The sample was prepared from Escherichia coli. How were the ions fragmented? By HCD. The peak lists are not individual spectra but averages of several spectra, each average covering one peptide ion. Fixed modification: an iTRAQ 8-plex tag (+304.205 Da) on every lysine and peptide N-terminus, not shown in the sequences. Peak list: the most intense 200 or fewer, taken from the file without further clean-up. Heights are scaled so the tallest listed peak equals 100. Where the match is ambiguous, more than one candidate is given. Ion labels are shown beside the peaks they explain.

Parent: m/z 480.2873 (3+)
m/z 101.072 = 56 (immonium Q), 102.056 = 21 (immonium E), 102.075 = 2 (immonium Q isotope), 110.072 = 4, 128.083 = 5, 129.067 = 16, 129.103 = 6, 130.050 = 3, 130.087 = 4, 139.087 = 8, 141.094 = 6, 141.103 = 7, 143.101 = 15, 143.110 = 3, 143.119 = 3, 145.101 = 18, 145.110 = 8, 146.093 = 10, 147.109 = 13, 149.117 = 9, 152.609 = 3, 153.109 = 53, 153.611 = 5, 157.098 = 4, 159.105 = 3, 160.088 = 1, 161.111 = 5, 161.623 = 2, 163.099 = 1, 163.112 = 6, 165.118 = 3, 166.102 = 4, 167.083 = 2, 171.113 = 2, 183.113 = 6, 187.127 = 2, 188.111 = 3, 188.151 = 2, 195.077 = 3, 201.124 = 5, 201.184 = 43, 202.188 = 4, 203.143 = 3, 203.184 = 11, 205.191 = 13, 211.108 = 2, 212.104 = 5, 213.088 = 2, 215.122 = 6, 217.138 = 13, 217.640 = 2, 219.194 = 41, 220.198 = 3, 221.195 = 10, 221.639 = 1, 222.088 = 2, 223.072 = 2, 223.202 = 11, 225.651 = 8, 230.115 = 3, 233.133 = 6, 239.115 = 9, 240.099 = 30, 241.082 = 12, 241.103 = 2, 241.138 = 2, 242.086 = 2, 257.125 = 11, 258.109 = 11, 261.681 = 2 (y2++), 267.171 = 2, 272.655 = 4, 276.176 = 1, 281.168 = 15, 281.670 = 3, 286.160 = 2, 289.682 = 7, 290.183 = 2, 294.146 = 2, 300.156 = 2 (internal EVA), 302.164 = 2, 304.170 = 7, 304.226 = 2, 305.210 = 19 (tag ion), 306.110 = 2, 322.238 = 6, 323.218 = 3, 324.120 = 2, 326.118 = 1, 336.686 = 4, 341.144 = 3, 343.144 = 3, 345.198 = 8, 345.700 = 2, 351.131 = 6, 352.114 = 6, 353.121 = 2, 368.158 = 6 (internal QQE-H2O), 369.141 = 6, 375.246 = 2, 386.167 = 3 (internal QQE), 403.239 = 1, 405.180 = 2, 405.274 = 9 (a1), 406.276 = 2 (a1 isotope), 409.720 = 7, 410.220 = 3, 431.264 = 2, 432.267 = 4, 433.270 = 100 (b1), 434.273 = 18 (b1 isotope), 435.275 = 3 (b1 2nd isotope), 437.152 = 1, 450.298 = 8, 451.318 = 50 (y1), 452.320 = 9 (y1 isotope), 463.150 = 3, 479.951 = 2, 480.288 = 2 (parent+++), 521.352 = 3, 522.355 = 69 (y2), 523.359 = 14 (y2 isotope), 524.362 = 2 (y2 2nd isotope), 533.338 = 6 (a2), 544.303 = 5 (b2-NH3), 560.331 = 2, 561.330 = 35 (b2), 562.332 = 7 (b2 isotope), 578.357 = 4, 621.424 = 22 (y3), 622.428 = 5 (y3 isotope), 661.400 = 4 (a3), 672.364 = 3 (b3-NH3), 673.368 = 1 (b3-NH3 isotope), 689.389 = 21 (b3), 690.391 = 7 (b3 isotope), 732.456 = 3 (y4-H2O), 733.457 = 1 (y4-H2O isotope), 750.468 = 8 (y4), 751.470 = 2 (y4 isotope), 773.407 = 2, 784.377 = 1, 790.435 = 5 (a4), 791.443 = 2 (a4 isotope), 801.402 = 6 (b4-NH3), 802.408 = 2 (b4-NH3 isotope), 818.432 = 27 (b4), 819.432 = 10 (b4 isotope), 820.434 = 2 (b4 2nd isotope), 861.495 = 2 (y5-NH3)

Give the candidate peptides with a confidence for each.
QQQEVAK
Estimated confidence: 99%
Alternative assignments: nothing close

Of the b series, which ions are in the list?
b1, b2, b3 and b4.

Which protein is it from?
DNA-directed RNA polymerase subunit beta (rpoB, P0A8V2), residues 1134 to 1140.

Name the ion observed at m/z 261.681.
The ion y2++ gives the peak at m/z 261.681; it corresponds to the last 2 residues (AK), charge 2+.

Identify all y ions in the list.
y1, y2, y3 and y4.